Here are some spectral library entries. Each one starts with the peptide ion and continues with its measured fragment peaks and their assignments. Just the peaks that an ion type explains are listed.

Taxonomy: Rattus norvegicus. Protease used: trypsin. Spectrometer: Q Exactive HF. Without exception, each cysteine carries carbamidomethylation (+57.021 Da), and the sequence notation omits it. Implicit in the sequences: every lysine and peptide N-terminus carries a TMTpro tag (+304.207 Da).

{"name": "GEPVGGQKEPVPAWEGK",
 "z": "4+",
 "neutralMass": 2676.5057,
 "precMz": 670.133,
 "Mz": [159.0918, 305.2147, 451.3203, 491.2791, 508.3418, 588.3320, 637.3854, 687.3999, 805.4481, 823.4656, 991.5552, 1361.8073, 1490.8478, 1658.9747, 1686.9705, 1991.1235],
 "relInt": [58, 64, 100, 54, 91, 24, 52, 39, 40, 24, 41, 22, 86, 29, 47, 73],
 "ann": ["immonium W", "whole tag", "y1", "b2", "y2", "b3", "y3", "b4", "y4-H2O", "y4", "y6", "b8", "b9", "a11", "b11", "y13"]}
How sure: confident

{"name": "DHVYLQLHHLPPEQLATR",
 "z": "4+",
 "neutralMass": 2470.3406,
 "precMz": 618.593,
 "Mz": [110.0713, 175.1190, 223.1555, 227.1027, 251.1504, 275.1252, 305.2146, 347.2039, 388.2093, 460.2880, 587.3384, 717.3898, 797.4150, 814.4422, 819.4320, 894.4686, 904.5215, 911.4948, 932.5152, 1024.5793, 1060.5750, 1145.6652, 1155.6451, 1161.6392, 1173.6603, 1282.7236, 1292.7062, 1298.6976, 1310.7188, 1419.7815, 1447.7773, 1532.8669, 1560.8602],
 "relInt": [47, 6, 3, 2, 3, 2, 2, 3, 2, 4, 20, 8, 2, 45, 10, 5, 2, 100, 7, 10, 18, 3, 2, 5, 4, 16, 3, 2, 25, 18, 20, 5, 8],
 "ann": ["immonium H", "y1", "internal-LH-CO", "internal-PE", "internal-LH", "internal-HH", "whole tag", "y3", "internal-LHH", "y4", "b7^2+", "y6", "y7-NH3", "y7", "b4", "y8-NH3", "a5", "y8", "b5", "y9", "b6", "a7", "b7-H2O", "y10", "b7", "a8", "b8-H2O", "y11", "b8", "a9", "b9", "a10", "b10"]}
How sure: confident

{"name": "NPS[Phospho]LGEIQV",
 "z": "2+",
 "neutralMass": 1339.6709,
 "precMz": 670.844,
 "Mz": [118.0862, 187.0710, 228.1340, 229.1180, 242.1497, 246.1444, 300.1552, 305.2139, 342.2019, 359.2287, 391.2615, 419.2568, 585.3306, 698.4146, 755.4362, 884.4782, 954.4615, 982.4558, 997.5624, 1095.5372],
 "relInt": [3, 5, 37, 27, 13, 10, 3, 2, 2, 2, 3, 55, 9, 32, 39, 100, 2, 12, 12, 2],
 "ann": ["y1", "internal-GE", "y2-H2O", "y2-NH3", "internal-IQ", "y2", "internal-LGE", "whole tag", "y3-NH3", "y3", "a1", "b1", "b3-H3PO4", "b4-H3PO4", "b5-H3PO4", "b6-H3PO4", "a6", "b6", "b7-H3PO4", "b7"]}
How sure: confident